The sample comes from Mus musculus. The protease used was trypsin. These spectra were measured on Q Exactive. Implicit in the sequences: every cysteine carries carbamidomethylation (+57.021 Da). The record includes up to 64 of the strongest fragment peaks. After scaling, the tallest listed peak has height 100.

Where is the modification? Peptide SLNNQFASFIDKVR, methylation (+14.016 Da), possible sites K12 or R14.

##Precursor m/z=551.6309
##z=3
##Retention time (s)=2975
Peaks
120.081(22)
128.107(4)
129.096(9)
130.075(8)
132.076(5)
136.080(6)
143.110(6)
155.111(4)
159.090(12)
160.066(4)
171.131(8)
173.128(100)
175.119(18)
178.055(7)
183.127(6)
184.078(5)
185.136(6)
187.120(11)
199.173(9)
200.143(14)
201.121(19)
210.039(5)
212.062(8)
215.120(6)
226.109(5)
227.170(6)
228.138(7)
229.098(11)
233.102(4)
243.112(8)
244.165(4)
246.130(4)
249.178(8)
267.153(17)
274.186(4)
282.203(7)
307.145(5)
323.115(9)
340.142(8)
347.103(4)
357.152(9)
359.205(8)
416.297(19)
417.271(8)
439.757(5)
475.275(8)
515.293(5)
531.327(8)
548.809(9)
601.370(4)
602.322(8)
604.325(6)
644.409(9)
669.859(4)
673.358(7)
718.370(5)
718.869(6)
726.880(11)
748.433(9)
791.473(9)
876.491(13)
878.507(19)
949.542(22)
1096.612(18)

Modified at K12: SLNNQFASFIDK[Methyl]VR. Checked against y1 at 175.119 and y2 at 274.186: K12 fits, no fit for R14.

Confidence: high, 90%
Peak identities: a2 (173.13) | imm F (120.08) | y8 (949.54) | y3 (416.30) | y7 (878.51) | b2 (201.12) | y9 (1096.61) | y1 (175.12) | y12^2 (726.88) | y9^2 (548.81) | int NNQ (357.15) | y5 (644.41) | y6 (791.47) | y8^2 (475.28) | y4 (531.33) | y12-17^2 M+1 (718.87) | y10-17^2 (604.33) | y7^2 (439.76) | y12-17^2 (718.37) | y11^2 (669.86) | y2 (274.19)